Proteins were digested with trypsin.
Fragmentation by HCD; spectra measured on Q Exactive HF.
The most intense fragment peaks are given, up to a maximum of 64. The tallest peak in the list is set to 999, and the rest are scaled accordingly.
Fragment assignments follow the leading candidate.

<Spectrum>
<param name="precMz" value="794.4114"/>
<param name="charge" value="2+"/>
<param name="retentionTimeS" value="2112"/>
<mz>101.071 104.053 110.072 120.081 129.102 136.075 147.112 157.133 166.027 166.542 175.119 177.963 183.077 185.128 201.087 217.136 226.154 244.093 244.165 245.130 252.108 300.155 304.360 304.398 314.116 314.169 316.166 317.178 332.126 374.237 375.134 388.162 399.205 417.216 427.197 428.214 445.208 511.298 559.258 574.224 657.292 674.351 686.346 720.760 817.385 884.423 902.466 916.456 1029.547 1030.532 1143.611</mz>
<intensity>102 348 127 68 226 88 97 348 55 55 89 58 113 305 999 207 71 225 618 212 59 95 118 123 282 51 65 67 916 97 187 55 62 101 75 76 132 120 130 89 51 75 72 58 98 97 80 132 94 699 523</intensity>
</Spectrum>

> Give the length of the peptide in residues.
Residue count: 14.

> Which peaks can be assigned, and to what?
Imm-M 104.05
Imm-H 110.07
y1-18 129.10
Imm-Y 136.08
y1 147.11
b2-18 183.08
b2 201.09
internal MI-28 217.14
internal MI 245.13
internal HN 252.11
internal AEV 300.16
b3-18 314.12
internal AMI 316.17
b3 332.13
y3 374.24
a4 417.22
b4-18 427.20
b4 445.21
y4 511.30
y5 674.35
b7 686.35
y7 902.47
y9 1030.53
y10 1143.61

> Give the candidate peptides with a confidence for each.
EAMIIGAEVYHNLK, probability 0.99

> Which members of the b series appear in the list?
b2, b3, b4 and b7.

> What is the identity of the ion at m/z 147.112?
Peak at m/z 147.112, assigned y1: the last residue (K), charge 1+.